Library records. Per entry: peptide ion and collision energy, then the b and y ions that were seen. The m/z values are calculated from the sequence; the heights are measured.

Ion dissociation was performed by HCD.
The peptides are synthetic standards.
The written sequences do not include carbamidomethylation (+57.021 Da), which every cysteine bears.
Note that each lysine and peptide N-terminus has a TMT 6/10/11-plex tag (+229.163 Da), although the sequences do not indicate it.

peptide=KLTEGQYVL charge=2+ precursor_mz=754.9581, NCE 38
(132.102, 10) y1
(231.170, 50) y2
(465.805, 120) b4(2+)
(494.316, 140) b5(2+)
(558.345, 1000) b6(2+)
(587.428, 60) b1
(639.877, 340) b7(2+)
(689.411, 50) b8(2+)
(700.512, 20) b2
(801.560, 10) b3
(930.602, 20) b4
(987.624, 30) b5
(1115.682, 70) b6
(1278.746, 10) b7

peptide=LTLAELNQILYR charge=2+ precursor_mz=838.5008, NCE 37
(175.119, 720) y1
(338.182, 170) y2
(343.254, 980) b1
(444.302, 640) b2
(451.266, 170) y3
(557.386, 410) b3
(564.350, 90) y4
(628.423, 470) b4
(692.409, 200) y5
(757.466, 930) b5
(806.452, 190) y6
(870.550, 480) b6
(919.536, 490) y7
(984.593, 360) b7
(1048.579, 310) y8
(1112.651, 430) b8
(1119.616, 630) y9
(1225.735, 200) b9
(1232.700, 410) y10
(1333.747, 1000) y11
(1338.819, 100) b10
(1501.883, 120) b11

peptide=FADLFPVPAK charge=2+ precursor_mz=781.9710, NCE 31
(376.276, 230) y1
(377.239, 160) b1
(447.313, 20) y2
(448.276, 140) b2
(544.366, 1000) y3
(563.303, 740) b3
(643.434, 60) y4
(676.387, 440) b4
(740.487, 960) y5
(823.455, 770) b5
(887.555, 210) y6
(920.508, 60) b6
(1000.639, 220) y7
(1019.576, 240) b7
(1115.666, 60) y8
(1186.703, 60) y9
(1187.666, 40) b9

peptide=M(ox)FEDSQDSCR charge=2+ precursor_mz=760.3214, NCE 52
(175.119, 860) y1
(335.150, 160) y2
(377.206, 70) b1
(422.182, 1000) y3
(524.274, 20) b2
(537.209, 80) y4
(653.317, 30) b3
(665.267, 70) y5
(752.299, 360) y6
(768.344, 20) b4
(867.326, 40) y7

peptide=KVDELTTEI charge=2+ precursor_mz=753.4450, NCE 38
(132.102, 51) y1
(261.145, 38) y2
(362.192, 26) y3
(465.787, 1000) b4(2+)
(522.329, 705) b5(2+)
(572.853, 641) b6(2+)
(587.428, 103) b1
(623.376, 321) b7(2+)
(686.497, 51) b2
(687.898, 321) b8(2+)
(801.523, 192) b3
(930.566, 218) b4
(1043.650, 115) b5
(1144.698, 51) b6
(1245.745, 13) b7
(1374.788, 13) b8

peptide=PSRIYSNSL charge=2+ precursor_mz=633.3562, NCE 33
(132.102, 130) y1
(219.134, 560) y2
(333.177, 60) y3
(342.224, 130) b4(2+)
(414.255, 50) b2
(420.209, 40) y4
(423.755, 270) b5(2+)
(467.271, 190) b6(2+)
(524.293, 800) b7(2+)
(567.809, 1000) b8(2+)
(570.356, 160) b3
(583.272, 40) y5
(683.440, 60) b4
(846.503, 140) b5
(852.457, 50) y7
(933.536, 90) b6
(939.489, 70) y8
(1047.578, 160) b7
(1134.610, 60) b8

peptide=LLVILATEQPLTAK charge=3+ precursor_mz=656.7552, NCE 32
(343.254, 40) b1
(376.276, 220) y1
(379.752, 260) y5(2+)
(443.782, 20) y6(2+)
(447.313, 280) y2
(456.338, 50) b2
(548.361, 500) y3
(555.407, 200) b3
(661.445, 150) y4
(668.491, 540) b4
(758.497, 1000) y5
(781.575, 370) b5
(852.612, 340) b6
(886.556, 70) y6
(953.660, 120) b7
(1015.599, 20) y7
(1082.702, 80) b8
(1116.646, 20) y8
(1210.761, 150) b9

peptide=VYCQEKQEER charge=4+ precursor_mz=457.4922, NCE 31
(175.119, 290) y1
(304.162, 180) y2
(433.204, 90) y3
(445.889, 80) y8(3+)
(459.764, 370) y5(2+)
(492.302, 930) b2
(524.285, 780) y6(2+)
(561.263, 100) y4
(588.315, 620) y7(2+)
(652.333, 60) b3
(668.330, 1000) y8(2+)

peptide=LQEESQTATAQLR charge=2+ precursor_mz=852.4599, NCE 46
(175.119, 1000) y1
(288.203, 150) y2
(343.254, 880) b1
(416.262, 80) y3
(471.313, 700) b2
(487.299, 170) y4
(588.346, 80) y5
(600.355, 650) b3
(659.383, 120) y6
(729.398, 680) b4
(760.431, 80) y7
(816.430, 370) b5
(888.490, 40) y8
(944.489, 260) b6
(975.522, 140) y9
(1045.536, 90) b7
(1104.564, 60) y10
(1116.573, 40) b8
(1217.621, 10) b9
(1233.607, 30) y11
(1361.666, 20) y12

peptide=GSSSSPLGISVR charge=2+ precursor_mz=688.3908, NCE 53
(175.119, 1000) y1
(274.187, 150) y2
(287.192, 270) b1
(361.219, 100) y3
(371.235, 10) y7(2+)
(374.224, 260) b2
(461.256, 350) b3
(474.303, 30) y4
(548.288, 490) b4
(635.320, 750) b5
(644.409, 20) y6
(732.373, 30) b6
(741.462, 60) y7
(828.494, 20) y8
(845.457, 90) b7
(902.478, 90) b8
(915.526, 10) y9
(1002.558, 10) y10

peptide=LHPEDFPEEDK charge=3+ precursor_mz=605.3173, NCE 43
(240.660, 60) b2(2+)
(289.187, 30) b3(2+)
(343.254, 620) b1
(353.708, 120) b4(2+)
(376.276, 400) y1
(411.221, 350) b5(2+)
(423.724, 30) y5(2+)
(480.313, 1000) b2
(484.756, 20) b6(2+)
(491.303, 200) y2
(620.345, 240) y3
(706.409, 30) b4
(749.388, 210) y4
(821.435, 180) b5
(846.441, 200) y5
(968.504, 10) b6
(993.509, 10) y6

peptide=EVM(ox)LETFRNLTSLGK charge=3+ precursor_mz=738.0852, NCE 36
(359.213, 1000) b1
(376.276, 615) y1
(433.297, 923) y2
(458.281, 539) b2
(546.381, 385) y3
(559.348, 77) y8(2+)
(605.317, 154) b3
(626.334, 154) b8(2+)
(632.882, 308) y9(2+)
(633.413, 846) y4
(683.406, 846) y10(2+)
(718.401, 154) b4
(734.461, 769) y5
(747.927, 154) y11(2+)
(804.470, 385) y12(2+)
(847.443, 154) b5
(847.545, 231) y6
(877.987, 77) y13(2+)
(927.521, 154) y14(2+)
(948.491, 154) b6
(961.588, 461) y7
(1836.973, 77) b14

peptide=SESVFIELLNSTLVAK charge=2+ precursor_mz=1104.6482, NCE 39
(317.202, 310) b1
(376.276, 1000) y1
(446.245, 530) b2
(447.313, 910) y2
(533.277, 970) b3
(546.381, 600) y3
(632.345, 910) b4
(659.465, 260) y4
(779.414, 810) b5
(847.545, 190) y6
(892.498, 460) b6
(961.588, 390) y7
(1021.540, 870) b7
(1074.672, 160) y8
(1134.624, 540) b8
(1187.756, 160) y9
(1247.708, 190) b9
(1316.799, 240) y10
(1576.951, 140) y12

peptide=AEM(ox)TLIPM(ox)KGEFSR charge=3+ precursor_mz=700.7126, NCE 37
(175.119, 1000) y1
(262.151, 125) y2
(301.207, 625) b1
(409.219, 625) y3
(430.250, 875) b2
(476.774, 250) y6(2+)
(577.285, 375) b3
(595.283, 375) y5
(598.818, 500) y8(2+)
(655.360, 250) y9(2+)
(678.333, 875) b4
(711.902, 625) y10(2+)
(762.426, 125) y11(2+)
(791.417, 750) b5
(904.501, 500) b6
(952.541, 250) y6
(1196.630, 375) y8